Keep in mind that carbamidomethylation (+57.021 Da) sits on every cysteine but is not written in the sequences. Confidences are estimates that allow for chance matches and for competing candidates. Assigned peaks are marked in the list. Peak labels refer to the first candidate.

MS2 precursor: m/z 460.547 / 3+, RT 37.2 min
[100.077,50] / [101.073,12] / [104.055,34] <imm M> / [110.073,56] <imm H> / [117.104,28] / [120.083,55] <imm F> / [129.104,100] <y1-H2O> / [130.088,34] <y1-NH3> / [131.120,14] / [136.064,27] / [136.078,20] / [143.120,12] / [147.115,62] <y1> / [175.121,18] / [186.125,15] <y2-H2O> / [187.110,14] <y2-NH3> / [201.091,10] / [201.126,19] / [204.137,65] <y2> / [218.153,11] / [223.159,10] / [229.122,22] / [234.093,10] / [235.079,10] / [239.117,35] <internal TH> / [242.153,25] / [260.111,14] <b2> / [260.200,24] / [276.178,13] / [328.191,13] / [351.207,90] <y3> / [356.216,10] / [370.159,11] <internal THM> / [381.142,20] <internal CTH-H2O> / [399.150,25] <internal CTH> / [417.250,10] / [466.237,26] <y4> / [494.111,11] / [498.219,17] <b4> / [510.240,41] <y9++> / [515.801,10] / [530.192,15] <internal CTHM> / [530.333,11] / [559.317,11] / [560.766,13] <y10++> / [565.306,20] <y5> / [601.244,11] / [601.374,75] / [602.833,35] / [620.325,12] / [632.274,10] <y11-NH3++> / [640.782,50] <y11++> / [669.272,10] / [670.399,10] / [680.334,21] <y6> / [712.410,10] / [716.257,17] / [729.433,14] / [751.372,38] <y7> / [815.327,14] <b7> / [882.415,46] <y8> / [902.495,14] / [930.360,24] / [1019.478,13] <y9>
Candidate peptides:
1. VCTHMADVDFGK (firm)
Elemental formula: C58H90N16O19S2
Share of listed intensity explained: 60%
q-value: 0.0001
Precursor neutral mass: 1378.619 Da
Residues whose order the peaks leave open: none

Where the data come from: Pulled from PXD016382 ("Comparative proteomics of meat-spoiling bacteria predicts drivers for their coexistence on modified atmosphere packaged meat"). Sample details: material: bacterial cells; medium: meat simulation medium; time: exponential growth phase. Protease for the digest: trypsin. Instrument: Q Exactive HF-X (fragmentation by HCD).